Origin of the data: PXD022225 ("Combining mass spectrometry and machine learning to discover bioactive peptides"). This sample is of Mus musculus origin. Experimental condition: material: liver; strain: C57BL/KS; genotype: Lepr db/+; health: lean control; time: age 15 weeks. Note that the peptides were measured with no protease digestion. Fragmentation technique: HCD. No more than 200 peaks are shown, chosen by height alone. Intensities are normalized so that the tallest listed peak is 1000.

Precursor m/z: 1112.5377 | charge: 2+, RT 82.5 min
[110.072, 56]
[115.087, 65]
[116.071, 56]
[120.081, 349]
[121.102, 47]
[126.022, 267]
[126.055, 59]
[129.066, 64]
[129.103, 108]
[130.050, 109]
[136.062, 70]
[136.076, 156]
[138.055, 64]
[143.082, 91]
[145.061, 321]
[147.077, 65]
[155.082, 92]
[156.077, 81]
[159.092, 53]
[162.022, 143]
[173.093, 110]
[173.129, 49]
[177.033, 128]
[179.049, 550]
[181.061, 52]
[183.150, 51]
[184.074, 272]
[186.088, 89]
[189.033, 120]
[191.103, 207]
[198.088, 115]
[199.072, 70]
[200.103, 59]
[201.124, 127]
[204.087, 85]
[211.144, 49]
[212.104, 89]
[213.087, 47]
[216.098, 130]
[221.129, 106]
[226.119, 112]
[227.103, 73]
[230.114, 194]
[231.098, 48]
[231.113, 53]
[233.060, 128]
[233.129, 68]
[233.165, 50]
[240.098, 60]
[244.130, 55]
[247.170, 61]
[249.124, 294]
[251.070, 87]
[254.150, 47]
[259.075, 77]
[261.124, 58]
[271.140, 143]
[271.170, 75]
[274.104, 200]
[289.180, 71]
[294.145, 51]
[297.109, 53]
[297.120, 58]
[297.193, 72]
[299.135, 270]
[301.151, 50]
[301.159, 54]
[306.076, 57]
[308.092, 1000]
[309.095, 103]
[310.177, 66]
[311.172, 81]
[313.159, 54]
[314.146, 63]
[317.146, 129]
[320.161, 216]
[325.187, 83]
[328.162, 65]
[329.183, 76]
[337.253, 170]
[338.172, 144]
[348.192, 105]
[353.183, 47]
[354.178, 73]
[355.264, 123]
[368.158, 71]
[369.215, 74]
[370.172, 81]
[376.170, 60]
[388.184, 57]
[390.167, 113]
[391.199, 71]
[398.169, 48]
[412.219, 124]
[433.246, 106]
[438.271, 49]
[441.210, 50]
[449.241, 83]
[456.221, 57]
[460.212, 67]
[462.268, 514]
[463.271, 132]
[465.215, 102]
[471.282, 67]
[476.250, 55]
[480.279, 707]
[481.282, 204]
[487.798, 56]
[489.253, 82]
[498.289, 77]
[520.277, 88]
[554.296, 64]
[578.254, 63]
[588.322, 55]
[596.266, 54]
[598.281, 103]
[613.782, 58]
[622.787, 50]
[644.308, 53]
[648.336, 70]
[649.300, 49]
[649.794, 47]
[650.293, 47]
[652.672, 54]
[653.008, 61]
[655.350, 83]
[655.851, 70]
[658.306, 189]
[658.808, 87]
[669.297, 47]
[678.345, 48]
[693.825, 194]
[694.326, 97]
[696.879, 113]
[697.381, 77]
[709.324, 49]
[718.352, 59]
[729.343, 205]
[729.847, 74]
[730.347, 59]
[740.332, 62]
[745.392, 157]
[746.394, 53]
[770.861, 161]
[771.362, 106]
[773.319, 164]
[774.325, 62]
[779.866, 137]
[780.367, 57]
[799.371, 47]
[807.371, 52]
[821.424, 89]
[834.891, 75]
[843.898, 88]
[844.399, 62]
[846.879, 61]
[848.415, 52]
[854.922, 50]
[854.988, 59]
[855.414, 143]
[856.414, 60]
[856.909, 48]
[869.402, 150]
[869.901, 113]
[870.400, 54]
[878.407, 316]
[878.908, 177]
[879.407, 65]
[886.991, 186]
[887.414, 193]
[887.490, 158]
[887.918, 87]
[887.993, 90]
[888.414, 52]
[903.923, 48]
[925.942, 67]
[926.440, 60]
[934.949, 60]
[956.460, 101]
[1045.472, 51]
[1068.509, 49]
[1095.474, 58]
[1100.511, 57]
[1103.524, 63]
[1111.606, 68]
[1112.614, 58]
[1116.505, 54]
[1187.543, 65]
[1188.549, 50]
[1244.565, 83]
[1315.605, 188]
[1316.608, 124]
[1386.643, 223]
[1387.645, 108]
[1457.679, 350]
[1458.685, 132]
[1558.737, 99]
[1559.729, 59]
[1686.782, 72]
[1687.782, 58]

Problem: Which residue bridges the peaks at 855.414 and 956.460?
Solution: Here the gap is 101.046, a match for threonine (T) with its residue mass of 101.048.

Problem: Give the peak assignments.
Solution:
ion	m/z
b16+	1457.68
imm(F)	120.08
b19-H2O++	878.41
TQS-H2O internal	299.14
b15+	1386.64
y3-H2O+	320.16
y2+	191.10
b16++	729.34
b15++	693.83
b19++	887.41
b14++	658.31
b14+	1315.61
b19-H2O++ isotope	878.91
b17-H2O++	770.86
imm(Y)	136.08
y3+	338.17
b3+	271.14
b8+	855.41
b17++	779.87
b16+ isotope	1458.69
SGA internal	216.10
TQS internal	317.15
b14+ isotope	1316.61
SGA-H2O internal	198.09
AAT-H2O internal	226.12
y2-H2O+	173.09
b15+ isotope	1387.65
y4-H2O+	433.25
b17-H2O++ isotope	771.36
SLF internal	348.19
b9+	956.46
b17+	1558.74
b15++ isotope	694.33
b2+	143.08
y5-H2O+	520.28
b18++	843.90
b14++ isotope	658.81
b19++ isotope	887.92
SLFT internal	449.24
b13+	1244.57
QSL-H2O internal	311.17
QSL internal	329.18
b18-H2O++	834.89
b16++ isotope	729.85
b18+	1686.78
QYV internal	391.20
y6-H2O+	648.34
a2+	115.09
b19-H2O++ 2nd isotope	879.41
b4+	328.16
b12+	1187.54
QGQ internal	314.15
precursor-H2O++	1103.52
b18++ isotope	844.40
b20-H2O++	934.95
b8+ isotope	856.41
b7+	718.35
b17+ isotope	1559.73
b16++ 2nd isotope	730.35
GAA internal	200.10
b13-H2O++	613.78
b18+ isotope	1687.78
ATQS internal	388.18
b5+	456.22
b11+	1100.51
b17++ isotope	780.37
imm(H)	110.07
QSLF internal	476.25
AAT internal	244.13
b19++ 2nd isotope	888.41
b13++	622.79
ATQ internal	301.15
b12+ isotope	1188.55
y22-NH3++	1068.51
b14-H2O++	649.30

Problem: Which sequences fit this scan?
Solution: AAQGQYVHTGSSGAAATQSLFTA
Confidence: very strong

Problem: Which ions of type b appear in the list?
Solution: b2, b3, b4, b5, b7, b8, b9, b11, b12, b13, b14, b15, b16, b17, b18 and b19.